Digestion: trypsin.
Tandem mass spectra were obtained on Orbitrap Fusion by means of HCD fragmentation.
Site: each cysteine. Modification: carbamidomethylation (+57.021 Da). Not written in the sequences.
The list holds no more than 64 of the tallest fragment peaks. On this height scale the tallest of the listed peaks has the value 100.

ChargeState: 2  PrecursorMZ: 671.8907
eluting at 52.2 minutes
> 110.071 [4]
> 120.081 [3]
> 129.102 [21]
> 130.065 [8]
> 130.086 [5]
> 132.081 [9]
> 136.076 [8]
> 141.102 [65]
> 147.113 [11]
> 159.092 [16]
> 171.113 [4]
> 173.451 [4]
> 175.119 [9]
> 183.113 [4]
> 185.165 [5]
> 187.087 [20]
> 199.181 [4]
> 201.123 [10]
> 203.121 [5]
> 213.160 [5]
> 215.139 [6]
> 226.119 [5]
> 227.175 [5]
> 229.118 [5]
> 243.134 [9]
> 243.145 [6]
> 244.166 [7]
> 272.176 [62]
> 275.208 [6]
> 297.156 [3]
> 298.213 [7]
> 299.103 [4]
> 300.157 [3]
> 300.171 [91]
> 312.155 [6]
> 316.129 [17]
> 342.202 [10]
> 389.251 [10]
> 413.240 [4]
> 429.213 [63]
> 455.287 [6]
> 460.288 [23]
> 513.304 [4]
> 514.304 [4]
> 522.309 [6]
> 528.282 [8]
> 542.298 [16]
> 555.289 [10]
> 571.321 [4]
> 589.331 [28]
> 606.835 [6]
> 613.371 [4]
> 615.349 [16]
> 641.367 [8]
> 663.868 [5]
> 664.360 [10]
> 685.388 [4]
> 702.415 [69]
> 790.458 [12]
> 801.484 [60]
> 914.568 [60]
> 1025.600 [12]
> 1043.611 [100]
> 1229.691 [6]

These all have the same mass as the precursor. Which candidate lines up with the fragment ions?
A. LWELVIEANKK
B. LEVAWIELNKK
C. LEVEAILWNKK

A

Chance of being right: 99%
Annotation: y1-H2O 129.102, y1-NH3 130.086, y1 147.113, imm. W 159.092, internal-LV-CO 185.165, internal-LV 213.160, internal-EL-CO 215.139, internal-EL 243.134, internal-NK 243.145, a2 272.176, y2 275.208, b2 300.171, internal-WE 316.129, internal-ELV 342.202, y3 389.251, internal-VIEA 413.240, b3 429.213, internal-ELVI 455.287, y4 460.288, y9-H2O++ 513.304, a4 514.304, y9++ 522.309, internal-WELV 528.282, b4 542.298, y5-H2O 571.321, y5 589.331, y10-NH3++ 606.835, a5 613.371, y10++ 615.349, b5 641.367, y6-NH3 685.388, y6 702.415, y7 801.484, y8 914.568, y9-H2O 1025.600, y9 1043.611, y10 1229.691